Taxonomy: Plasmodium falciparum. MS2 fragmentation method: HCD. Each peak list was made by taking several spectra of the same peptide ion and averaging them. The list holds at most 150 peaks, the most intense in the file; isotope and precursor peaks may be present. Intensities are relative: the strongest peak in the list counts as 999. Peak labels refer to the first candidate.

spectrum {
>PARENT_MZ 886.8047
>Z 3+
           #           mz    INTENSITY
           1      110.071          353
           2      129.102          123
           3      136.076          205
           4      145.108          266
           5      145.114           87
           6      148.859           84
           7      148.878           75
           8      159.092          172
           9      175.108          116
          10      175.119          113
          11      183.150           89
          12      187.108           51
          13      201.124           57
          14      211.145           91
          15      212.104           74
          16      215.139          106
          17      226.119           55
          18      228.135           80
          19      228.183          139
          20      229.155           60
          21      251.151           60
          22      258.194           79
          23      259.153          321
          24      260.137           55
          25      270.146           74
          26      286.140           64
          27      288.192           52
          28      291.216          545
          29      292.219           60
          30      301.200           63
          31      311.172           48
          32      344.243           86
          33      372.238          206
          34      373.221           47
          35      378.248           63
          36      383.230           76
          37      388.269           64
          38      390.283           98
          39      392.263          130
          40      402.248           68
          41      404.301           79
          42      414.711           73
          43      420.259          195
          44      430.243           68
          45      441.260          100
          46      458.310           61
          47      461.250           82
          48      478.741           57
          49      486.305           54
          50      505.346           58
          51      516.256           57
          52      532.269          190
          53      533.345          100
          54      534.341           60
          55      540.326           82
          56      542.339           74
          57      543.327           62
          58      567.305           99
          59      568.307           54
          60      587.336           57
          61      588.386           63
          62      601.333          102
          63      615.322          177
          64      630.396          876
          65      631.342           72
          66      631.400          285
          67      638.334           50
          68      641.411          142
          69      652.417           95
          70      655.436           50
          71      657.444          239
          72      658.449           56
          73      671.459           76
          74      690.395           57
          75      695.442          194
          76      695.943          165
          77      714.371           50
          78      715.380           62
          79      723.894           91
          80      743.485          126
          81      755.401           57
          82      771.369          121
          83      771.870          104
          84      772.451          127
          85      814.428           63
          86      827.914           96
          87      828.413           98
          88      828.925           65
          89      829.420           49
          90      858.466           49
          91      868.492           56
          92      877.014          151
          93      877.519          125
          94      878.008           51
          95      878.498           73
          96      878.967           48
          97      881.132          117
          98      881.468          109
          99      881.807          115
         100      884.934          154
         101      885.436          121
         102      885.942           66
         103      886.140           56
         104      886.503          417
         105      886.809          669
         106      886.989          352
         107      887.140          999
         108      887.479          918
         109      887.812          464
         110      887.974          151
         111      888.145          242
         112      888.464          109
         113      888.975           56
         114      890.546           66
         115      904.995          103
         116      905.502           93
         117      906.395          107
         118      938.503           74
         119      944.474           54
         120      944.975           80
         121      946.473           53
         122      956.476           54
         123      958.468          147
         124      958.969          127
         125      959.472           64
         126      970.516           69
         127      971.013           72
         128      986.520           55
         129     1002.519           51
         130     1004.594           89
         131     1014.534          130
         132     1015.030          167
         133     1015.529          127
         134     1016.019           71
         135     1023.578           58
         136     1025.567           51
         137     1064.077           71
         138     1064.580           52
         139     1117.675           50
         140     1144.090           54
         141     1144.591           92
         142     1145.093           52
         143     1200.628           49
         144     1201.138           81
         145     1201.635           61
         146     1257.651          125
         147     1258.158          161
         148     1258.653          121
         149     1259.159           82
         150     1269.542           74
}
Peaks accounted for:
  291.216 y_1
  420.259 y_2
  533.345 y_3
  630.396 y_4
  743.485 y_5
  890.546 y_6
  1004.594 y_7
  1117.675 y_8
  695.442 y_9++
  877.014 y_12++
  1014.534 y_14++
  1064.077 y_15++
  1144.090 y_16++
  1200.628 y_17++
  259.153 b_1
  372.238 b_2
  532.269 b_3
  631.342 b_4
  906.395 b_6
  1269.542 b_9
  771.369 b_10++
  827.914 b_11++
  884.934 b_12++
  958.468 b_13++
  402.248 y_2-H2O
  868.492 y_12-NH3++
  344.243 a_2
  881.132 precursor-NH3+++
  886.809 precursor+++
  145.108 whole tag
  292.219 y_1 iso1
  534.341 y_3 iso1
  631.400 y_4 iso1
  695.943 y_9++ iso1
  771.870 b_10++ iso1
  828.413 b_11++ iso1
  828.925 b_11++ iso2
  829.420 b_11++ iso3
  877.519 y_12++ iso1
  878.008 y_12++ iso2
  878.498 y_12++ iso3
  881.468 precursor-NH3+++ iso1
  881.807 precursor-NH3+++ iso2
  885.436 b_12++ iso1
  885.942 b_12++ iso2
  887.140 precursor+++ iso1
  887.479 precursor+++ iso2
  887.812 precursor+++ iso3
  958.969 b_13++ iso1
  959.472 b_13++ iso2
  1015.030 y_14++ iso1
  1015.529 y_14++ iso2
  1016.019 y_14++ iso3
  1064.580 y_15++ iso1
  1144.591 y_16++ iso1
  1145.093 y_16++ iso2
  1201.138 y_17++ iso1
  1201.635 y_17++ iso2
Interpretation: [iTRAQ4plex]-NIC[Carbamidomethyl]VC[Carbamidomethyl]DFTDK[iTRAQ4plex]LNFLPLEK[iTRAQ4plex]
Certainty: 99%
Formula: C111[13C]9H192N27[15N]3O33S2
Theoretical neutral mass: 2657.3923 Da
Share of listed intensity explained: 54%